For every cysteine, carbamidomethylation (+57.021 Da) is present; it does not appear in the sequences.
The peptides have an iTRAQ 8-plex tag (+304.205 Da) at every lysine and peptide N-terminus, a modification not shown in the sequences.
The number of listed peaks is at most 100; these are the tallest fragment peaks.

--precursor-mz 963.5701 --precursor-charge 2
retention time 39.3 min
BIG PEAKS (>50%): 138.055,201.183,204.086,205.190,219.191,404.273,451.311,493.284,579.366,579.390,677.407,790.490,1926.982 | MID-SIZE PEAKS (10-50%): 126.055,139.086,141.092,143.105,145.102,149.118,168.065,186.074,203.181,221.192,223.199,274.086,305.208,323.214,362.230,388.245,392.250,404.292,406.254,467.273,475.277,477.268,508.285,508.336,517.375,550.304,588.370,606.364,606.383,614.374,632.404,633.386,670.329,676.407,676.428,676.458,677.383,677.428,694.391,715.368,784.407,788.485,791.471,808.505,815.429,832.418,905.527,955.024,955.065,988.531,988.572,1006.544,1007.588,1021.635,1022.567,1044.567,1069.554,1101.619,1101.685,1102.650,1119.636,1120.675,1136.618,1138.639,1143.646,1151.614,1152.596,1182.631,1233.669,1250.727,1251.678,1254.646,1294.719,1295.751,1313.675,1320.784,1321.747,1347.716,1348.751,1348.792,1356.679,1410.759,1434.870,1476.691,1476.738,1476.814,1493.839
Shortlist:
#1 TSIAIDTIINQK picked at isotope +1 | 0.90
#2 VLDGVSFEVPAGK | 0.05
Another sequence also explains some of the peaks.
Chemical formula: C71[13C]14H149N21[15N]2O26
Monoisotopic mass: 1924.1455 Da
Share of listed intensity explained: 22%
Bonds covered: 10 of 11
Precursor neutral mass: 1925.126 Da (M+1 peak)
Identified fragments, assuming the first: 451.311 y1, 677.407 b4, 579.366 y2, 790.490 b5, 493.284 b2, 305.208 tag ion, 406.254 b1, 905.527 b6, 588.370 b3-H2O, 606.364 b3, 788.485 y4-H2O, 1006.544 b7, 988.531 b7-H2O, 475.277 b2-H2O, 1101.619 b8-H2O, 1119.636 b8

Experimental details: The sample was prepared from Felis catus. Recorded for this sample: time: 7 days post-infection. Digestion of the proteins employed trypsin. Instrument of acquisition: TripleTOF 5600.